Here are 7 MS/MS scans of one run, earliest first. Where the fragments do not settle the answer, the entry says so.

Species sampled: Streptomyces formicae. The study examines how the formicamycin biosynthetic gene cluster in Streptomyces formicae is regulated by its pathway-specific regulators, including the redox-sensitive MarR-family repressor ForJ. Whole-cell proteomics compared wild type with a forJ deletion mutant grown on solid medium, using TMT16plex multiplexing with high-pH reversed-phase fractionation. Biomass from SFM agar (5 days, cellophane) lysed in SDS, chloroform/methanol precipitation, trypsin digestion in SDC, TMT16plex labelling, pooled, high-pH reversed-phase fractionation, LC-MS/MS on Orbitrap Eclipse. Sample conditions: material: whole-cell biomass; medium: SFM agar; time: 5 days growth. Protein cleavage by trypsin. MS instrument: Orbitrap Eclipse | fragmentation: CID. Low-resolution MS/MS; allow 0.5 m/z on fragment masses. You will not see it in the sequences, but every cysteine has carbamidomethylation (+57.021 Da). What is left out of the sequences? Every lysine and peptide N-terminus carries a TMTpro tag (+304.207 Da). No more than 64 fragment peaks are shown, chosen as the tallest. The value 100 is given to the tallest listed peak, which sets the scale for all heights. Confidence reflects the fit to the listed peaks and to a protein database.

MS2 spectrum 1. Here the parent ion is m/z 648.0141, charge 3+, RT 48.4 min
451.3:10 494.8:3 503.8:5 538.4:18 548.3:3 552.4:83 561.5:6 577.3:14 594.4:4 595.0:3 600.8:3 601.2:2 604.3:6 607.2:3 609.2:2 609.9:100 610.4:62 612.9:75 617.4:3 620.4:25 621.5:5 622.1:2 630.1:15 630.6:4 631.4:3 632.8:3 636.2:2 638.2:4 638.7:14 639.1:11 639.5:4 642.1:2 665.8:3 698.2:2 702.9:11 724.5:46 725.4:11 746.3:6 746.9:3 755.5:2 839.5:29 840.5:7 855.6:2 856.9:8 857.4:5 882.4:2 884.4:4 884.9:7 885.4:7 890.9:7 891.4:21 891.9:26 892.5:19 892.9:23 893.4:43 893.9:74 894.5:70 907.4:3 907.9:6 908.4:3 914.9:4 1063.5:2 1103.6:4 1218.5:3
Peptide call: SRPSGAAGDDWSK
Probability correct: 99%
Calculated monoisotopic mass: 1941.0201 Da
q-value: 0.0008
Organism: Streptomyces formicae
Assigned peaks: 451.3: y1 +K, 538.4: y2 +S, 724.5: y3 +W, 839.5: y4 +D, 577.3: y8++, 548.3: b2 +SR, 1103.6: b9, 552.4: b9++, 1218.5: b10 +D, 609.9: b10++, 702.9: b11++ +W, 617.4: a3, 725.4: y3 iso1, 840.5: y4 iso1

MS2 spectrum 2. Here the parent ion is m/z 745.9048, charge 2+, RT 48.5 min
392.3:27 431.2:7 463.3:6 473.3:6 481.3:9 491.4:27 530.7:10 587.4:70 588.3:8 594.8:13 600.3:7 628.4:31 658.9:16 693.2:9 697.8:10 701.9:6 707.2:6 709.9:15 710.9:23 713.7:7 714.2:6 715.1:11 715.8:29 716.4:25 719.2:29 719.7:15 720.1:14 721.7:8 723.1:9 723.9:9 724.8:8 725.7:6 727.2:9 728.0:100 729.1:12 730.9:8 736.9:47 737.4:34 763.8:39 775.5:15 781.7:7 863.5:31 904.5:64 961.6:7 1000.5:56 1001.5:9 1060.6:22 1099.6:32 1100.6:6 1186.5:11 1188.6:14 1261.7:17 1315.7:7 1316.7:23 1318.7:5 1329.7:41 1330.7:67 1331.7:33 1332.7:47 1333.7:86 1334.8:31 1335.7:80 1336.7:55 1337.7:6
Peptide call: SVHFEGVQQR
Probability correct: 99%
Calculated monoisotopic mass: 1489.7962 Da
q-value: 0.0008
Organism: Streptomyces formicae
Assigned peaks: 431.2: y3 +QQR, 587.4: y5 +GV, 716.4: y6 +E, 863.5: y7 +F, 1000.5: y8 +H, 1099.6: y9 +V, 392.3: b1 +S, 491.4: b2 +V, 628.4: b3 +H, 775.5: b4 +F, 904.5: b5 +E, 961.6: b6 +G, 481.3: b6++, 1060.6: b7 +V, 1188.6: b8 +Q, 1316.7: b9 +Q, 658.9: b9++, 473.3: b2-H2O, 463.3: a2, 600.3: a3, 736.9: parent-H2O++, 588.3: y5 iso1, 1001.5: y8 iso1, 1100.6: y9 iso1

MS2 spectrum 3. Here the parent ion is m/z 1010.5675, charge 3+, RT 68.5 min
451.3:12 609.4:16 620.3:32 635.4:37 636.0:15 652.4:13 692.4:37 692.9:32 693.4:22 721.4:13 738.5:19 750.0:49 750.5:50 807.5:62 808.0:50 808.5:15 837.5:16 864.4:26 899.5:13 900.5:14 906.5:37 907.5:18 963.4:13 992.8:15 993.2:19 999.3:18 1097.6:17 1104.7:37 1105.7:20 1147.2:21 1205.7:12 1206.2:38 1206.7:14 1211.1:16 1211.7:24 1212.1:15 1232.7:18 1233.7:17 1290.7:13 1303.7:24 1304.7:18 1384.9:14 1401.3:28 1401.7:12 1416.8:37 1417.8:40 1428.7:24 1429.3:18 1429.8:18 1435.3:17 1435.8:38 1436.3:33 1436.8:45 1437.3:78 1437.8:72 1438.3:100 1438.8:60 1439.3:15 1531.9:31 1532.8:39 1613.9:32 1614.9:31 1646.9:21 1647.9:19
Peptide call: TVDTGQVVQAINDN[+0.9840]KVESAK
Probability correct: 60%
Also possible: TVDTGQVVQAIN[+0.9840]DNKVESAK - 40%
The peaks do not settle the modification site.
Organism: Streptomyces formicae
Assigned peaks (first sequence): 451.3: y1 +K, 609.4: y3 +SA, 738.5: y4 +E, 837.5: y5 +V, 635.4: y6++ +K, 1384.9: y7 +N[+0.9840], 692.9: y7++, 1613.9: y9 +ND, 807.5: y9++, 864.4: y10++ +I, 899.5: y11++ +A, 963.4: y12++ +Q, 1205.7: y17++, 620.3: b3 +TVD, 721.4: b4 +T, 906.5: b6 +GQ, 1104.7: b8 +VV, 1232.7: b9 +Q, 1303.7: b10 +A, 652.4: b10++, 1416.8: b11 +I, 1097.6: b15++, 1211.7: b17++ +VE, 1290.7: b19++ +SA, 750.5: y8++ or a5, 907.5: b6 iso1, 1105.7: b8 iso1, 1233.7: b9 iso1, 1304.7: b10 iso1, 1417.8: b11 iso1, 1614.9: y9 iso1

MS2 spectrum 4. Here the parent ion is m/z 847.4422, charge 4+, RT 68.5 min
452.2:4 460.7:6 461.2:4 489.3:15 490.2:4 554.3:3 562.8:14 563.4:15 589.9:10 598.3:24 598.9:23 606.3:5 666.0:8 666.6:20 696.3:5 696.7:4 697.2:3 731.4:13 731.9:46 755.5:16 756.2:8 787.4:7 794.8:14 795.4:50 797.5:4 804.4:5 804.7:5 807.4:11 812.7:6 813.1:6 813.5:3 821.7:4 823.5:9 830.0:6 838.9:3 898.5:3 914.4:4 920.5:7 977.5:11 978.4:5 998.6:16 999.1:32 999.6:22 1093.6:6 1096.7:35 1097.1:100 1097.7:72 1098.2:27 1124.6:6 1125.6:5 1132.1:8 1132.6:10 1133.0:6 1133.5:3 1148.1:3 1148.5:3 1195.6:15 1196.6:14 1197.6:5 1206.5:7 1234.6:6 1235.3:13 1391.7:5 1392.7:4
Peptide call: GDESNLGFAPVPAGSTGKPQAPTGGHDLT
Probability correct: 90%
Calculated monoisotopic mass: 3385.7399 Da
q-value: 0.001
Organism: Streptomyces formicae
Assigned peaks: 797.5: y8, 1093.6: y11 +PQA, 914.4: y16++, 998.6: y18++ +PA, 1096.7: y20++ +PV, 1132.1: y21++ +A, 755.5: y21+++, 823.5: y23+++ +GF, 606.3: b3 +GDE, 807.4: b5 +SN, 920.5: b6 +L, 977.5: b7 +G, 489.3: b7++, 1124.6: b8 +F, 562.8: b8++, 1195.6: b9 +A, 598.3: b9++, 1391.7: b11 +PV, 1125.6: b8 iso1, 1196.6: b9 iso1, 1392.7: b11 iso1

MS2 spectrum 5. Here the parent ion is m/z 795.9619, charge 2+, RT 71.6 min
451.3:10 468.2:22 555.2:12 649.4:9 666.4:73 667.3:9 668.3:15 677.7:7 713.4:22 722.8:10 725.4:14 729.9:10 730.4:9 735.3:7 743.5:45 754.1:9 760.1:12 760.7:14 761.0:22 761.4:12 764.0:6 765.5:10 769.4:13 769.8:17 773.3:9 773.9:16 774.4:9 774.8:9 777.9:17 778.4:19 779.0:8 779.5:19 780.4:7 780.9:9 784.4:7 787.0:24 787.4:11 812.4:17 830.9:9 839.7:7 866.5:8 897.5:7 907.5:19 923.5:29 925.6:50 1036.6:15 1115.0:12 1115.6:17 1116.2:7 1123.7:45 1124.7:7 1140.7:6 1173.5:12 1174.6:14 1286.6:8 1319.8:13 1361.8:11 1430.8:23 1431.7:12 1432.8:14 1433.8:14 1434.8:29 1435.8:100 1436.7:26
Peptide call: YSLGSIPPTVPR
Probability correct: 99%
Calculated monoisotopic mass: 1589.9102 Da
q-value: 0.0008
Organism: Streptomyces formicae
Assigned peaks: 666.4: y6, 779.5: y7 +I, 866.5: y8 +S, 923.5: y9 +G, 1036.6: y10 +L, 1123.7: y11 +S, 468.2: b1 +Y, 555.2: b2 +S, 668.3: b3 +L, 725.4: b4 +G, 812.4: b5 +S, 925.6: b6 +I, 1319.8: b10, 649.4: y6-NH3, 907.5: b6-H2O, 784.4: a5, 897.5: a6, 787.0: parent-H2O++, 667.3: y6 iso1, 780.4: y7 iso1, 1124.7: y11 iso1

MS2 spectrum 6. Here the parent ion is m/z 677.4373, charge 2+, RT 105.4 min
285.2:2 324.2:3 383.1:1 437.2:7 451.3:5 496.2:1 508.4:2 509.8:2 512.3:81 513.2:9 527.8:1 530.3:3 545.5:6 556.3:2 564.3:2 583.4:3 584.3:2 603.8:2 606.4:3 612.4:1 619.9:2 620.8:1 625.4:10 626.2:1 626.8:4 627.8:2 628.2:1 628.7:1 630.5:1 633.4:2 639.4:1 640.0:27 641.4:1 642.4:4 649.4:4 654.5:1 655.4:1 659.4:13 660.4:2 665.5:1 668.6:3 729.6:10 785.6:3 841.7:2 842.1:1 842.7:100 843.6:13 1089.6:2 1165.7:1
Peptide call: VLIVIPPELG
Probability correct: 70%
Assigned peaks: 512.3: y5, 625.4: y6 +I, 729.6: b4, 842.7: b5 +I, 668.6: parent-H2O++, 513.2: y5 iso1, 626.2: y6 iso1, 843.6: b5 iso1

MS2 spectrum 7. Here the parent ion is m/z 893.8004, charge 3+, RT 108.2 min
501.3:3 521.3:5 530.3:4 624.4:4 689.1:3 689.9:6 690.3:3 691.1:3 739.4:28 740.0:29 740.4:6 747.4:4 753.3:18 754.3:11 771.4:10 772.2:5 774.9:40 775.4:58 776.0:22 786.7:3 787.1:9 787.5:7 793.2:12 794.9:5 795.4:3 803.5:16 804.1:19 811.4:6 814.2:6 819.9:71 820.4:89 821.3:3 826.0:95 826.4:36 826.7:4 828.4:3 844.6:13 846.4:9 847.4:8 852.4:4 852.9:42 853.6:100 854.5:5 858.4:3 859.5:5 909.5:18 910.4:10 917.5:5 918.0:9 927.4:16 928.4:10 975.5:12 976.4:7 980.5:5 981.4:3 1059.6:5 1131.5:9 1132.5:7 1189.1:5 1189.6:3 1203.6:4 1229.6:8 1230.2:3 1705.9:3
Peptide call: VLDGAVTVFDGVAGVEPQSETVW
Probability correct: 90%
Calculated monoisotopic mass: 2678.3764 Da
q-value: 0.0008
Organism: Streptomyces formicae
Assigned peaks: 846.4: y7, 975.5: y8 +E, 1131.5: y10 +GV, 859.5: b6, 1059.6: b8 +TV, 689.9: b11++ +FDG, 739.4: b12++ +V, 775.4: b13++ +A, 803.5: b14++ +G, 852.9: b15++ +V, 917.5: b16++ +E, 828.4: y7-H2O, 976.4: y8 iso1, 1132.5: y10 iso1